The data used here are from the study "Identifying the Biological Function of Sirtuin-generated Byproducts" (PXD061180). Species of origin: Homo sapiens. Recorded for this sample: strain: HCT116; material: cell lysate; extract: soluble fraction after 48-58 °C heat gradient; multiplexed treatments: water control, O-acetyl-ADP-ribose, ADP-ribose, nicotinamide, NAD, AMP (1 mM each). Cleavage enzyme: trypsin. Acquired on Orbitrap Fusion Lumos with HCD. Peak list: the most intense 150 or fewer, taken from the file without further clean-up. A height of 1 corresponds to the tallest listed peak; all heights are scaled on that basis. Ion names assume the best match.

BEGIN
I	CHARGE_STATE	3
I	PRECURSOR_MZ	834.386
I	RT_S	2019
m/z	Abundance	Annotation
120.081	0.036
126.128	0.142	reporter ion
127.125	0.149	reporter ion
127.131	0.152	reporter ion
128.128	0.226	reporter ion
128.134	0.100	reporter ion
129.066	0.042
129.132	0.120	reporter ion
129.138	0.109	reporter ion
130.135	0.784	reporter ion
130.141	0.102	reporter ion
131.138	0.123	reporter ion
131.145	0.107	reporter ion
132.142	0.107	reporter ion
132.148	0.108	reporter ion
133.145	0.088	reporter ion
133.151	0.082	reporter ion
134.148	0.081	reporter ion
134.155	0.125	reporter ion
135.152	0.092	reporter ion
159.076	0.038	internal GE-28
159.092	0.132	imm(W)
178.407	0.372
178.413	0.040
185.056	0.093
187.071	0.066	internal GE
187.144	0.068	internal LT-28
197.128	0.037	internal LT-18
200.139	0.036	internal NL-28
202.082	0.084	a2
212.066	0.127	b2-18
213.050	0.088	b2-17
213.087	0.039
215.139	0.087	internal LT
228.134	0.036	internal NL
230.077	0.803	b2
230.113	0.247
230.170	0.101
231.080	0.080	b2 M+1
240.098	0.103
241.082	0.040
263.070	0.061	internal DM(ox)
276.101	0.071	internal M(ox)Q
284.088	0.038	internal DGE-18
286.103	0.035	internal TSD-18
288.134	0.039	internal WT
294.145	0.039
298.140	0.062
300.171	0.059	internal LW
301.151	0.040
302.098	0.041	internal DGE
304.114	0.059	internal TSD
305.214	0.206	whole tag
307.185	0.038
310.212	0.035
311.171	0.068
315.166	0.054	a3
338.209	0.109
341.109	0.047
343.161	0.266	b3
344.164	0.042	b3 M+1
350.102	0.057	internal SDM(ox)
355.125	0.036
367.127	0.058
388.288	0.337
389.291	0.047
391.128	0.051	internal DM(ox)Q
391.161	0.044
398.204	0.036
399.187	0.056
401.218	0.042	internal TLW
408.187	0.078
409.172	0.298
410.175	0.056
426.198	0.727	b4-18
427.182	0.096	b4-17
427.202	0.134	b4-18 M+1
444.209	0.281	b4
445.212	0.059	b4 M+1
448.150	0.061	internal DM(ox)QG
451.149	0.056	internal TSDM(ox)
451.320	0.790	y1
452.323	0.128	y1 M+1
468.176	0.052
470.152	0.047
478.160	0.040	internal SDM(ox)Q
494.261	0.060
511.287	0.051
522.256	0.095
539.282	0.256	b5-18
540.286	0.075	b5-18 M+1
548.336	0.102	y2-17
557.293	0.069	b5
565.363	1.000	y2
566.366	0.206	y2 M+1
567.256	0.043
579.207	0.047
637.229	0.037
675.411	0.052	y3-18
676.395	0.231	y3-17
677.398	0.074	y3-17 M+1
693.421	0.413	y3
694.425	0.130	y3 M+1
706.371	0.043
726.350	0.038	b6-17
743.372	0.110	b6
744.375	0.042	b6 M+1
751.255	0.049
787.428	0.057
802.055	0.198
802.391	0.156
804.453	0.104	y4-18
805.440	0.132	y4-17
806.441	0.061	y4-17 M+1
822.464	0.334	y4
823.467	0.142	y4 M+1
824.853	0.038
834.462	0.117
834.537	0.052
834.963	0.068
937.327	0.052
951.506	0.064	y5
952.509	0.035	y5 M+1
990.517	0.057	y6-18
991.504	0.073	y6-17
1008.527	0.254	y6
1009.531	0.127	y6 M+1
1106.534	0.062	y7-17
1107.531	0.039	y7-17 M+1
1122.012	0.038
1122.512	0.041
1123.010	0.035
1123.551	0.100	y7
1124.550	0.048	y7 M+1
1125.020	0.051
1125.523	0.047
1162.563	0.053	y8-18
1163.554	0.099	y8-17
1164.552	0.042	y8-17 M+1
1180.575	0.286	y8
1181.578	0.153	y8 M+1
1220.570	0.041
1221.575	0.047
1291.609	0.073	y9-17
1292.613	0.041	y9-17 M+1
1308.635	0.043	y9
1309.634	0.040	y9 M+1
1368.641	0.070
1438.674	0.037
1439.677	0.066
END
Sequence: DNLTLWTSDM(ox)QGDGEEQNK(tmtpro)
Certainty: confident, 98%
Mods: oxidation on M10 and a TMTpro tag on K19 | Elemental formula: C97[13C]7H162N26[15N]2O41S | Calculated mass: 2500.1349 Da | Intensity explained: 75% | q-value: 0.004 | Protein match: 14-3-3 protein epsilon (YWHAE, P62258)